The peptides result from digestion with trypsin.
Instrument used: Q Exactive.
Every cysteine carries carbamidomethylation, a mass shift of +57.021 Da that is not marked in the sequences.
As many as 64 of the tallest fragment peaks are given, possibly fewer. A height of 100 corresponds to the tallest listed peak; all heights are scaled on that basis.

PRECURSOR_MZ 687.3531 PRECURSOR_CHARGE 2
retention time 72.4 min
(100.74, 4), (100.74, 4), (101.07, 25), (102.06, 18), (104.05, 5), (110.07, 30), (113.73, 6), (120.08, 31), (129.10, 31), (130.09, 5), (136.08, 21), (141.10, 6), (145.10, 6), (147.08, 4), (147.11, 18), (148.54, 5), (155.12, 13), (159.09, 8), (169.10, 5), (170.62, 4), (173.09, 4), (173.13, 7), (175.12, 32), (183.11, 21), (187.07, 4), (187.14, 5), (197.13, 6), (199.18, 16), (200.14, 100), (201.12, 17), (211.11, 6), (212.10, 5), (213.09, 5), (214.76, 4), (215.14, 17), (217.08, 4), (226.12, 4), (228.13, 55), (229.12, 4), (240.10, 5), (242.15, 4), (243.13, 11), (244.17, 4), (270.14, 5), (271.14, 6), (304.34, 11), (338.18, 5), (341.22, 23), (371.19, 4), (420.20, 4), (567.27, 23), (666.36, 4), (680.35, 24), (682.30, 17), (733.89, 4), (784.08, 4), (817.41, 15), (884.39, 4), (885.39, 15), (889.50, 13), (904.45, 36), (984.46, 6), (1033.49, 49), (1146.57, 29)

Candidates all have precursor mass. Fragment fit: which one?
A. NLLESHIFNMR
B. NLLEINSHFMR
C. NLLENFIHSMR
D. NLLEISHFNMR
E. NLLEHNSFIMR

It's A: NLLESHIFNMR.

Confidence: 99%
Peak identities:
175.12  y1 +R
420.20  y3 +NM
567.27  y4 +F
680.35  y5 +I
817.41  y6 +H
904.45  y7 +S
1033.49  y8 +E
1146.57  y9 +L
228.13  b2 +NL
341.22  b3 +L
211.11  b2-NH3
200.14  a2
215.14  LE-CO internal
217.08  ES internal
243.13  LE internal
338.18  SHI internal
102.06  immonium E
104.05  immonium M
110.07  immonium H
120.08  immonium F